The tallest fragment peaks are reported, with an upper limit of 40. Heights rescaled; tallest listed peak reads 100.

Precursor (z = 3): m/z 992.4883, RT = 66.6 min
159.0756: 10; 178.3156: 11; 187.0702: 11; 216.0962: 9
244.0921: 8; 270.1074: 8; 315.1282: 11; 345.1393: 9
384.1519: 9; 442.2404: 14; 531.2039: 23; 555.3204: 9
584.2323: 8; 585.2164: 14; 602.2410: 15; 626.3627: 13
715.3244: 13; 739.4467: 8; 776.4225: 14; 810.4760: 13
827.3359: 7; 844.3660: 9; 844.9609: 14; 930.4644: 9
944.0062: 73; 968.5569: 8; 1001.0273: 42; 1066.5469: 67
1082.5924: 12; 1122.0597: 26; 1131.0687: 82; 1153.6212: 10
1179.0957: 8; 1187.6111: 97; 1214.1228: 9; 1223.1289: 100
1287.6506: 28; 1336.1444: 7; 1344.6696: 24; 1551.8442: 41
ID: DATNEALEMNPTHPTSLANSAALALHTGK, 0.99
Modifications: none; Theoretical neutral mass: 2974.4454 Da; Precursor mass error: -0.8 ppm; Cleavages seen: 20 of 28; Measured neutral mass: 2974.443 Da; Order not shown by the fragments: D1-A2, P11-T12, P14-L17, S20-A21, T27-K29
Assigned peaks: 159.0756 [a2], 187.0702 [b2], 216.0962 [internal TN], 244.0921 [internal NE], 270.1074 [b3-H2O], 315.1282 [internal NEA], 345.1393 [internal TNE], 384.1519 [b4-H2O], 442.2404 [y4], 531.2039 [b5], 555.3204 [y5], 584.2323 [b6-H2O], 585.2164 [b6-NH3], 602.2410 [b6], 626.3627 [y6], 715.3244 [b7], 739.4467 [y7], 776.4225 [y16²⁺], 810.4760 [y8], 827.3359 [b8-NH3], 844.3660 [b8], 844.9609 [y17²⁺], 930.4644 [y27³⁺], 944.0062 [y19²⁺], 968.5569 [y10], 1001.0273 [y20²⁺], 1066.5469 [y21²⁺], 1082.5924 [y11], 1122.0597 [y22-H2O²⁺], 1131.0687 [y22²⁺], 1153.6212 [y12], 1179.0957 [y23-NH3²⁺], 1187.6111 [y23²⁺], 1214.1228 [y24-H2O²⁺], 1223.1289 [y24²⁺], 1287.6506 [y25²⁺], 1336.1444 [b26²⁺], 1344.6696 [y26²⁺], 1551.8442 [y16]

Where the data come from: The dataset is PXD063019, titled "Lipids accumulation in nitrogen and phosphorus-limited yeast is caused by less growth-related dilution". Species in the dataset: Yarrowia lipolytica and Rhodotorula toruloides. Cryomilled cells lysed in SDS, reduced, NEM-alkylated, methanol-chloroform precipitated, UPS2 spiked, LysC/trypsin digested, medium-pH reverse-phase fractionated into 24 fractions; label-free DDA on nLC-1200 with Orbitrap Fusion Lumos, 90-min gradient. The sample: strain: IFO0880; material: cells; method: label-free data-dependent acquisition, Orbitrap Fusion Lumos. The proteins underwent trypsin digestion. Fragmentation method: HCD.